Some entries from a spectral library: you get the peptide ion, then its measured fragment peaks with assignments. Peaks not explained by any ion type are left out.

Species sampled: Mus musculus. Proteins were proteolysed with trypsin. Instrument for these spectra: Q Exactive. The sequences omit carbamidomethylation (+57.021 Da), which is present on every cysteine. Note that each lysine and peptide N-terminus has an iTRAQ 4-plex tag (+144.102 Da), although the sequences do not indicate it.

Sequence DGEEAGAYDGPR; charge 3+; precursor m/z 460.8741
136.076 = 66% <Y immonium>;
145.109 = 75% <cleaved tag>;
158.092 = 26% <y1-NH3>;
175.119 = 100% <y1>;
232.141 = 16% <a1>;
260.136 = 20% <b1>;
329.193 = 94% <y3>;
418.205 = 17% <a3>;
444.221 = 29% <y4>;
446.200 = 41% <b3>;
575.243 = 51% <b4>;
607.281 = 24% <y5>;
646.281 = 13% <b5>;
703.302 = 30% <b6>
How sure: confident, 99%

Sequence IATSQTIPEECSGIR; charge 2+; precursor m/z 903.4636
145.109 = 93% <cleaved tag>;
175.119 = 44% <y1>;
227.102 = 18% <int. PE>;
230.198 = 20% <a1>;
258.193 = 38% <b1>;
329.230 = 20% <b2>;
356.145 = 29% <int. PEE>;
412.267 = 36% <b3-H2O>;
430.278 = 16% <b3>;
432.256 = 10% <y4>;
499.300 = 17% <b4-H2O>;
516.176 = 12% <int. PEEC>;
517.311 = 12% <b4>;
592.287 = 28% <y5>;
627.359 = 13% <b5-H2O>;
645.371 = 17% <b5>;
721.330 = 34% <y6>;
728.406 = 33% <b6-H2O>;
746.416 = 13% <b6>;
930.398 = 22% <y8-NH3>;
947.425 = 100% <y8>;
1060.509 = 22% <y9>;
1161.557 = 27% <y10>;
1376.649 = 21% <y12>;
1477.696 = 13% <y13>;
1548.729 = 22% <y14>
How sure: confident, 99%

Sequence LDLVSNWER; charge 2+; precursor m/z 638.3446
145.109 = 54% <cleaved tag>;
158.092 = 10% <y1-NH3>;
159.092 = 32% <W immonium>;
175.119 = 70% <y1>;
230.198 = 16% <a1>;
258.193 = 17% <b1>;
287.135 = 7% <y2-NH3>;
304.161 = 7% <y2>;
316.129 = 6% <int. WE>;
373.220 = 100% <b2>;
458.310 = 15% <a3>;
473.214 = 13% <y3-NH3>;
486.304 = 56% <b3>;
490.241 = 9% <y3>;
557.378 = 6% <a4>;
585.373 = 25% <b4>;
587.256 = 9% <y4-NH3>;
604.284 = 11% <y4>;
654.395 = 9% <b5-H2O>;
672.407 = 8% <b5>;
674.289 = 6% <y5-NH3>;
691.316 = 61% <y5>;
768.439 = 8% <b6-H2O>;
786.449 = 14% <b6>;
790.385 = 53% <y6>;
903.468 = 93% <y7>;
1001.473 = 9% <y8-NH3>;
1018.495 = 95% <y8>
How sure: confident, 99%